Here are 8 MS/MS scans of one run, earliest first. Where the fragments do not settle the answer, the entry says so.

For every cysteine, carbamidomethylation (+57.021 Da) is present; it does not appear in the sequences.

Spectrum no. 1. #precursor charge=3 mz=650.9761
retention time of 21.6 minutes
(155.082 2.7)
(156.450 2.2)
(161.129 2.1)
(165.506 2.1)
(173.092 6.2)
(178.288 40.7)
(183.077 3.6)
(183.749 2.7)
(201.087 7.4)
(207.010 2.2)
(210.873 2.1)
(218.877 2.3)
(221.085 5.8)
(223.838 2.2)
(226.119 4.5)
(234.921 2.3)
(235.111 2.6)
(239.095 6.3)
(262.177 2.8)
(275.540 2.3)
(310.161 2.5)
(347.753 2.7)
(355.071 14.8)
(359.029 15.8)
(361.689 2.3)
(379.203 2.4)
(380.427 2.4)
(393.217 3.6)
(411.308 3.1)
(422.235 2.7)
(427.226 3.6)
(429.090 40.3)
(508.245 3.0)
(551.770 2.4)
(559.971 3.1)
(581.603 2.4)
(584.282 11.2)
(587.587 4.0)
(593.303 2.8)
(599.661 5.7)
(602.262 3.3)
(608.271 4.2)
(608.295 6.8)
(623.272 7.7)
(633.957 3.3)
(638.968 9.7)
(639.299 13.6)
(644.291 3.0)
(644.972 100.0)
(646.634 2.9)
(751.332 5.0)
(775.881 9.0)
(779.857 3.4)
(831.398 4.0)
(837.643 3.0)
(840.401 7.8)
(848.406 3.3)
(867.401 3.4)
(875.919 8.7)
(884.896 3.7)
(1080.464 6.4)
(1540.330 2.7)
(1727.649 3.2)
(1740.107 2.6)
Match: none found

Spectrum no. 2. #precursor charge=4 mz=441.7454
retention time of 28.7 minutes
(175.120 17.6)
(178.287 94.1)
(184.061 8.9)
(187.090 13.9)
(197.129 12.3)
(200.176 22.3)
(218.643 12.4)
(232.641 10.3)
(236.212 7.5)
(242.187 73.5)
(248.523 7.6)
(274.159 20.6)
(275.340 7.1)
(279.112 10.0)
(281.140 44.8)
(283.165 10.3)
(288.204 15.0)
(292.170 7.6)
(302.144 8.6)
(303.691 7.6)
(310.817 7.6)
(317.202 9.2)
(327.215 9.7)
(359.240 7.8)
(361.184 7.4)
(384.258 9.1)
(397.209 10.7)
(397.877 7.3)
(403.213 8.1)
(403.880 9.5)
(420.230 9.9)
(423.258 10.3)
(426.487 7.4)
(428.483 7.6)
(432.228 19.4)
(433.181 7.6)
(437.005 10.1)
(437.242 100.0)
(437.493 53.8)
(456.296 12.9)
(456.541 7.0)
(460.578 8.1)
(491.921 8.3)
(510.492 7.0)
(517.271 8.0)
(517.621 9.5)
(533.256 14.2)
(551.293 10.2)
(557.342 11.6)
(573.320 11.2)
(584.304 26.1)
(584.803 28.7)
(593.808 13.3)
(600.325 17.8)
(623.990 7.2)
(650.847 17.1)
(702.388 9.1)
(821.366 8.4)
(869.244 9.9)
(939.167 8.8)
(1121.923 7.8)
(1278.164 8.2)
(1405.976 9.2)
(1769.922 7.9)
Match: RIGHTVE(me)REDTPAIR (prob. 0.30); alternatively RIGHTVERE(me)DTPAIR (prob. 0.30); alternatively RIGHTVER(me)EDTPAIR (prob. 0.15); alternatively RIGHTVERED(me)TPAIR (prob. 0.10)
Peak labels (best match):
437.242,precursor-H2O(4+)
437.493,precursor-NH3(4+)
274.159,b5-H2O(2+)
600.325,y10(2+)
175.120,y1
650.847,y11(2+)
288.204,y2
456.296,y4
557.342,y5
283.165,b5(2+)
232.641,b4(2+)
327.215,b3
403.213,b10(3+)
359.240,y3

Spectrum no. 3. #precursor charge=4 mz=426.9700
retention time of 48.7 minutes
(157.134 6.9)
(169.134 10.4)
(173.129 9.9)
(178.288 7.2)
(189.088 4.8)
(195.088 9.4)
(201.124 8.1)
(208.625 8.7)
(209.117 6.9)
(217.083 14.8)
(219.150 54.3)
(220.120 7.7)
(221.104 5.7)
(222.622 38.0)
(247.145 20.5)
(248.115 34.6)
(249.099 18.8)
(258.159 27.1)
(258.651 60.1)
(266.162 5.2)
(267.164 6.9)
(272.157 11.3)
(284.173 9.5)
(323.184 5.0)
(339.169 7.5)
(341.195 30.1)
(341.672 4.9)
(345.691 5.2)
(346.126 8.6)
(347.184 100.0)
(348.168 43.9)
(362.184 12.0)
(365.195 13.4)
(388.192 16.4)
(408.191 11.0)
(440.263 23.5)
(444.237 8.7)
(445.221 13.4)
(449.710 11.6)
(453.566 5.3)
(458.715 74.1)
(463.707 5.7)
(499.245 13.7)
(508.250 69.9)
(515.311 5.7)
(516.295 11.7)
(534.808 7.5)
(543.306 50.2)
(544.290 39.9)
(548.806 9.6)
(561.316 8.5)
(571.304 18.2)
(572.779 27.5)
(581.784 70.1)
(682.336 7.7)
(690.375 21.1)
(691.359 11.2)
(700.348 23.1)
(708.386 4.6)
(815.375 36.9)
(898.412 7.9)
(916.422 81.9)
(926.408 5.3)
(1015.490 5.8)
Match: no reliable match

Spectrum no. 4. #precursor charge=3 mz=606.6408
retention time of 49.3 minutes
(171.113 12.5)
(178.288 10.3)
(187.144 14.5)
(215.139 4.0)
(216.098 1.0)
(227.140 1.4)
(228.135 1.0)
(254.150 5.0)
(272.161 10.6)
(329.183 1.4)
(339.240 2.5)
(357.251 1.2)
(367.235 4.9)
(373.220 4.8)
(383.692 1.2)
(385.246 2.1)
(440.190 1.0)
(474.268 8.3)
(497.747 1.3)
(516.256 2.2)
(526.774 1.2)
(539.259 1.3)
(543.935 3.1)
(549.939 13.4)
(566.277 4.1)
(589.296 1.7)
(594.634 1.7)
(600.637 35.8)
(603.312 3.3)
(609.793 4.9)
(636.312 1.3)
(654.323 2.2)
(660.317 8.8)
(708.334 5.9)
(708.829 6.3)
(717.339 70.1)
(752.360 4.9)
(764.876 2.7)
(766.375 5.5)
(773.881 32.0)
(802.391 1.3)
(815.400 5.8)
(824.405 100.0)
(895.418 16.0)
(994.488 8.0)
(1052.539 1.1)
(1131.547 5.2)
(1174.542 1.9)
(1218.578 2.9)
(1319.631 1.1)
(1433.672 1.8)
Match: unidentified

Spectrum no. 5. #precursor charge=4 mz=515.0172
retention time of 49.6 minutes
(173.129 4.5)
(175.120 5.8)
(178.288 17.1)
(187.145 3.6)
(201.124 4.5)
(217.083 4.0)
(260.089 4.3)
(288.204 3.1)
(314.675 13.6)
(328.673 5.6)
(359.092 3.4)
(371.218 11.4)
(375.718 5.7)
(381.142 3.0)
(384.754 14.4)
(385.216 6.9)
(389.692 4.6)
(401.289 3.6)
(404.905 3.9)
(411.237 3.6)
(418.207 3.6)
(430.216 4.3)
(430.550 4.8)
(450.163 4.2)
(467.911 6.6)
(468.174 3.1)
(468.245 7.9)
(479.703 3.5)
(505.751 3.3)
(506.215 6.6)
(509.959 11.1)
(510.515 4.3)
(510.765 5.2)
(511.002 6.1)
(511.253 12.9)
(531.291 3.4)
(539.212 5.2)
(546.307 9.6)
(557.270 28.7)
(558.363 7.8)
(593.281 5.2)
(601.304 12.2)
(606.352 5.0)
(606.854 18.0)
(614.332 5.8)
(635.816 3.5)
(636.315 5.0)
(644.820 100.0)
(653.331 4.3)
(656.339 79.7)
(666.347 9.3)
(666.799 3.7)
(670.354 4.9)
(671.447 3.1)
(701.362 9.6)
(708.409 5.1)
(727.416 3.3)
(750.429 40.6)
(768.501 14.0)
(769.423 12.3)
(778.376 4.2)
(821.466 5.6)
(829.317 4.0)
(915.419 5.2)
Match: VERGDVISD(-h2o)GPEAPHDILR (prob. 0.65); alternatively VERGDVISDGPE(-h2o)APHDILR (prob. 0.15); alternatively VERGDVIS(-h2o)DGPEAPHDILR (prob. 0.05)
Peak labels (best match):
644.820,y12(2+)
656.339,b6
750.429,y6
557.270,b5
769.423,b7
601.304,y11(2+)
701.362,y13(2+)
468.245,y13(3+) M+1
467.911,y13(3+)
175.120,y1
375.718,y6(2+)
821.466,y7
328.673,b6(2+)
510.765,precursor-NH3(4+)
636.315,y12-H2O(2+) M+1
430.550,y12(3+) M+1
201.124,a2
653.331,y18(3+)
430.216,y12(3+)
510.515,precursor-H2O(4+)
411.237,y7(2+)
401.289,y3
635.816,y12-H2O(2+)
505.751,b10(2+)
288.204,y2
381.142,int D(-h2o)GPE

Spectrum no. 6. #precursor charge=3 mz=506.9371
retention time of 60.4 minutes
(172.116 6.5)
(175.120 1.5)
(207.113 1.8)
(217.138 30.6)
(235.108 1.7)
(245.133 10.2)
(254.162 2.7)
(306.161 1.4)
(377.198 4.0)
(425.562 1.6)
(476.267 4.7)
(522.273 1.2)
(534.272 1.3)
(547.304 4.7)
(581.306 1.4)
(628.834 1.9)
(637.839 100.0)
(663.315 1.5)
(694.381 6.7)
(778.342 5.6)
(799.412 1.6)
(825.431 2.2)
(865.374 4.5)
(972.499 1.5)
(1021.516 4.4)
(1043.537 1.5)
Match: unassigned

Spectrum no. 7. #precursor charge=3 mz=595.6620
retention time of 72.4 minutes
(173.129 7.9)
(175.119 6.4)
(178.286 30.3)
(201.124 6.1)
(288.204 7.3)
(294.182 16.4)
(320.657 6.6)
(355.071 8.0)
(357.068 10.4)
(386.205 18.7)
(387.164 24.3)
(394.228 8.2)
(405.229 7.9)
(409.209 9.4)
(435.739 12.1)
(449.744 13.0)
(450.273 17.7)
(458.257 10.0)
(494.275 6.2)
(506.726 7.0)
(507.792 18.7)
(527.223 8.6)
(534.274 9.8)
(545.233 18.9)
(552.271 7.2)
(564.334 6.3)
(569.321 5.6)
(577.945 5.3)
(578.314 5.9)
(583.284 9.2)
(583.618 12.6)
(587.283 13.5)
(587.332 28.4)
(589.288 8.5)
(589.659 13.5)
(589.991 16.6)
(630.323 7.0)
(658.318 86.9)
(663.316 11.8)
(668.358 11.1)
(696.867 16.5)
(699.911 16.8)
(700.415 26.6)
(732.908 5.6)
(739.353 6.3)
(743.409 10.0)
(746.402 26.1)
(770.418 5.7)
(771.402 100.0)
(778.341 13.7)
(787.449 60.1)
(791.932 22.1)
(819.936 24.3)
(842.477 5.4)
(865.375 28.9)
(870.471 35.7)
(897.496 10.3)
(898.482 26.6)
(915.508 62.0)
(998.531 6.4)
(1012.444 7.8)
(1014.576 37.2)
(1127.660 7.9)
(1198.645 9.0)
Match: LMER(cit)VLDNLLNNALR (prob. 0.30); alternatively LMERVLDN(deam)LLNNALR (prob. 0.05)
Peak labels (best match):
587.332,y5
700.415,y6
589.991,precursor-NH3(3+)
589.659,precursor-H2O(3+)
743.409,b6
534.274,b9-H2O(2+)
1198.645,b10
288.204,y2
630.323,b5
175.119,y1
569.321,y10-H2O(2+)

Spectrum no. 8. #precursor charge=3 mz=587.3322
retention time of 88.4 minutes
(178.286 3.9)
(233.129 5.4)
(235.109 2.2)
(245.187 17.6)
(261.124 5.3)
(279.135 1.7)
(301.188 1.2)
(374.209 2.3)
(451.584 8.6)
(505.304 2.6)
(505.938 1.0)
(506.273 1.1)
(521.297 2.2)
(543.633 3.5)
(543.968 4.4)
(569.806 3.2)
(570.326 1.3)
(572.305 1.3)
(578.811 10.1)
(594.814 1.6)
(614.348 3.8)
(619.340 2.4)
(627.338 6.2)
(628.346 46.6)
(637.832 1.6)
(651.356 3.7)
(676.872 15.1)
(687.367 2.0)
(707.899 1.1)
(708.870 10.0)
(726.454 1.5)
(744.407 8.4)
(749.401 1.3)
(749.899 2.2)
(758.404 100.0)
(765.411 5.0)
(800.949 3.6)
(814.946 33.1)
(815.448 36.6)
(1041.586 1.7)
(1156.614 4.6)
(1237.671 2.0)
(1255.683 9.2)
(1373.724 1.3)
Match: DFGKRPQVLDVPYLL (prob. 0.90)
Modifications: none
Theoretical neutral mass: 1758.9669 Da
Cleavages seen: 6 of 14
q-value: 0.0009
Residues whose order the peaks leave open: D1-L9
Peak labels:
758.404,b13(2+)
628.346,b11(2+)
815.448,b14(2+) M+1
814.946,b14(2+)
245.187,y2
676.872,b12(2+)
578.811,b10(2+)
1255.683,b11
233.129,int PY-CO
261.124,int PY
1156.614,b10
569.806,b10-H2O(2+)
505.304,y4
619.340,b11-H2O(2+)
374.209,int PYL
521.297,b9(2+)
235.109,a2
749.899,b13-H2O(2+) M+1
1237.671,b11-H2O
1041.586,b9
749.401,b13-H2O(2+)

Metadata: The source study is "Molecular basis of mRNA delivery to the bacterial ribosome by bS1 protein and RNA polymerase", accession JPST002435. Sample species: Escherichia coli. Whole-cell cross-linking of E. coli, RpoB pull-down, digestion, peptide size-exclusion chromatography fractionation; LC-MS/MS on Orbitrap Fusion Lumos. Sample details: fraction: peptide SEC fraction 10. The digestion used trypsin. The peptide ions were fragmented by HCD; the mass spectrometer was Orbitrap Fusion Lumos.